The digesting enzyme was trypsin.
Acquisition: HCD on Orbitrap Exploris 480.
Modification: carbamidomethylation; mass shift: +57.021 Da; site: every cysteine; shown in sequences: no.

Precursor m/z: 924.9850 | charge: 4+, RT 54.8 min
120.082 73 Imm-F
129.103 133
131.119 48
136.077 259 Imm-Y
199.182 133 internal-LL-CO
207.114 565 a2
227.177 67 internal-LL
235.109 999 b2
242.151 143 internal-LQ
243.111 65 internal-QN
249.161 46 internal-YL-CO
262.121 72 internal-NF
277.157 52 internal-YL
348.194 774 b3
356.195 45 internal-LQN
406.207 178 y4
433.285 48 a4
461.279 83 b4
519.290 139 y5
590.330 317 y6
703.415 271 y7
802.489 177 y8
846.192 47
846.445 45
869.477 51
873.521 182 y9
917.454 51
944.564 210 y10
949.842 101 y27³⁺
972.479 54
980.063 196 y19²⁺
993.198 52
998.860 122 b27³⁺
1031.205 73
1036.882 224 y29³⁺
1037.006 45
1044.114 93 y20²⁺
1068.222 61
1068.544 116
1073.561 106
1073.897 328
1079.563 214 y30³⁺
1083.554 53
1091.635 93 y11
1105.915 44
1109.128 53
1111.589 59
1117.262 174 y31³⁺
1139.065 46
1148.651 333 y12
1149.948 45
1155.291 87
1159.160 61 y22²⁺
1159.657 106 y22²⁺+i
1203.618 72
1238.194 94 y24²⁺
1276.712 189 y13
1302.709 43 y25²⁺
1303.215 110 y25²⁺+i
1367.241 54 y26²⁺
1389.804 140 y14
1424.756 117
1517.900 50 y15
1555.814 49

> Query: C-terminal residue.
R = arginine.

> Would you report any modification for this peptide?
No.

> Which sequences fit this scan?
  AYLLQNFNEEGTTEKPSKEKLQGFAAVLAIGSSR (0.99)

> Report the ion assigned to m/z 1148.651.
You are looking at y12 at m/z 1148.651, which corresponds to the last 12 residues (GFAAVLAIGSSR), charge 1+.

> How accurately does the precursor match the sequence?
Calculated m/z 924.9862 implies an error of -1.4 ppm.

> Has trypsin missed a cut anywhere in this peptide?
The count is 2, after K18 and K20.